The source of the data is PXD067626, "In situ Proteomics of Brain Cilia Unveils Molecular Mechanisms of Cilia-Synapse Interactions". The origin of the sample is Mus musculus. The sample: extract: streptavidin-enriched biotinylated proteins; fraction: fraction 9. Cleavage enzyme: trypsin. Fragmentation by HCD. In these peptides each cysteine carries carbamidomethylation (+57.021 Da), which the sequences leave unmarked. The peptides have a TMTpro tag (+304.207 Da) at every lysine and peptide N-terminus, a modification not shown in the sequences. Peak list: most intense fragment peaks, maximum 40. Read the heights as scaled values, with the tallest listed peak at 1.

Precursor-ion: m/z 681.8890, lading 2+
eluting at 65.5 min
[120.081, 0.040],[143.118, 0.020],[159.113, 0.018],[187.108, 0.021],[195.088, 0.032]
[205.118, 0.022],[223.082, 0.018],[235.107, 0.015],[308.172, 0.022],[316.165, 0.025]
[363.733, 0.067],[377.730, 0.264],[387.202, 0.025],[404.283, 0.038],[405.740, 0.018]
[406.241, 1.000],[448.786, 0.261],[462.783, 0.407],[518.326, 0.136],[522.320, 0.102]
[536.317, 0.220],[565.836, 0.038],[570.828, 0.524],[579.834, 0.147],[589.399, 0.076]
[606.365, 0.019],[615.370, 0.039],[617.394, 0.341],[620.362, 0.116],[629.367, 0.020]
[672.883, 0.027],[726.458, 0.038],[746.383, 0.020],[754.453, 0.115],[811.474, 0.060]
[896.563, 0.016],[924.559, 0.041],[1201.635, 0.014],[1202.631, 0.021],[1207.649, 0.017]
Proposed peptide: VNVHGIFSVS
Match probability: 0.99
Other possibilities: none close
PTMs: only the fixed ones | Chemical formula: C56[13C]7H100N14[15N]2O17 | Intensity explained: 78% | Backbone bonds with an ion: 9 of 9 | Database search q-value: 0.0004 | Source protein: Heat shock 70 kDa protein 4 (Hspa4, Q61316) | Residues: 484-493 | Cleavage: one end was not made by the enzyme | Order not fixed by the main ion series: none
Peak labels: 120.081 is F immonium | 187.108 is y(2)-H2O | 195.088 is internal-HG | 205.118 is y(2) | 235.107 is internal-FS | 308.172 is internal-HGI | 404.283 is b(1) | 406.241 is b(5)^2 | 462.783 is b(6)^2 | 518.326 is b(2) | 536.317 is b(7)^2 | 570.828 is b(8)-H2O^2 | 579.834 is b(8)^2 | 589.399 is a(3) | 617.394 is b(3) | 620.362 is b(9)-H2O^2 | 629.367 is b(9)^2 | 672.883 is p-H2O^2 | 726.458 is a(4) | 746.383 is y(7) | 754.453 is b(4) | 811.474 is b(5) | 896.563 is a(6) | 924.559 is b(6)